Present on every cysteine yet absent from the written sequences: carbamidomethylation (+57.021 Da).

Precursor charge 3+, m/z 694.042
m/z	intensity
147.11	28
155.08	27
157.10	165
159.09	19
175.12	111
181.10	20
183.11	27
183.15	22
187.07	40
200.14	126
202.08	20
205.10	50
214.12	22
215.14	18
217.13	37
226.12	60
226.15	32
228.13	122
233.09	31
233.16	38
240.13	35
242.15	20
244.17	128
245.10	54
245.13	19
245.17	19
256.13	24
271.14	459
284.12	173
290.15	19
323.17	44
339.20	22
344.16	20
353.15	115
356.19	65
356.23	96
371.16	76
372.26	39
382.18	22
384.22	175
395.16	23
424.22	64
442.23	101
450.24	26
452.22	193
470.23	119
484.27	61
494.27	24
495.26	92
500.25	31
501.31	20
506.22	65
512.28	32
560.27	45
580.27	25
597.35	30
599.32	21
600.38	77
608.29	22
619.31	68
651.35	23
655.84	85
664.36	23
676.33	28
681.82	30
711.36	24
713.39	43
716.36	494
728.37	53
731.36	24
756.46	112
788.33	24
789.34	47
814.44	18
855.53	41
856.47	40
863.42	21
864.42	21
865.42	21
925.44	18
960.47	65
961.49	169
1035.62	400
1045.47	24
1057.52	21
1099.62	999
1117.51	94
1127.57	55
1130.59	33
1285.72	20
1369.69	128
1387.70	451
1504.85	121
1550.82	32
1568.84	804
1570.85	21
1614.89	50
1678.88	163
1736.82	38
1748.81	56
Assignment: GVNLQPGESVPM[Oxidation]VGVVEKPK
Match confidence: 0.99
Matched intensity: 58% | Cleavages seen: 13 of 19 | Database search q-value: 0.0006 | Taxon: Enterobacter cloacae
Ion assignments: 147.11 is y1 +K; 244.17 is y2 +P; 372.26 is y3 +K; 501.31 is y4 +E; 600.38 is y5 +V; 756.46 is y7 +GV; 855.53 is y8 +V; 1099.62 is y10 +PM[Oxidation]; 1285.72 is y12 +SV; 1568.84 is y15 +PGE; 157.10 is b2 +GV; 271.14 is b3 +N; 384.22 is b4 +L; 512.28 is b5 +Q; 226.15 is y2-H2O; 484.27 is y4-NH3; 242.15 is y4-H2O^2; 1035.62 is y10-CH4SO; 1550.82 is y15-H2O; 1678.88 is y16-H2O; 494.27 is b5-H2O; 495.26 is b5-NH3; 864.42 is b9-H2O; 865.42 is b9-NH3; 356.23 is a4; 155.08 is internal-PG; 187.07 is internal-GE; 200.14 is internal-NL-CO; 214.12 is internal-VN; 226.12 is internal-QP; 228.13 is internal-NL; 245.10 is internal-PM[Oxidation]; 284.12 is internal-PGE; 339.20 is internal-LQP; 344.16 is internal-VPM[Oxidation]; 356.19 is internal-NLQ; 371.16 is internal-PGES; 470.23 is internal-PGESV; 500.25 is internal-PM[Oxidation]VGV

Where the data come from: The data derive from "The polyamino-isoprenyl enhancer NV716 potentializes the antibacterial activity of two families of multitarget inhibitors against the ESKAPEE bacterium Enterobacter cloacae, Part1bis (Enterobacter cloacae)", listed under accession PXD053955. Species of origin: Enterobacter cloacae. Experimental condition: strain: ATCC 23355; material: cell lysate; extract: streptavidin enrichment of click-labelled proteins. Peptides were generated by digestion with trypsin. The mass spectrometer used for acquisition was Q Exactive Plus. Peaks come from MaxQuant's processed lists, in which most multiply charged fragments are given as 1+.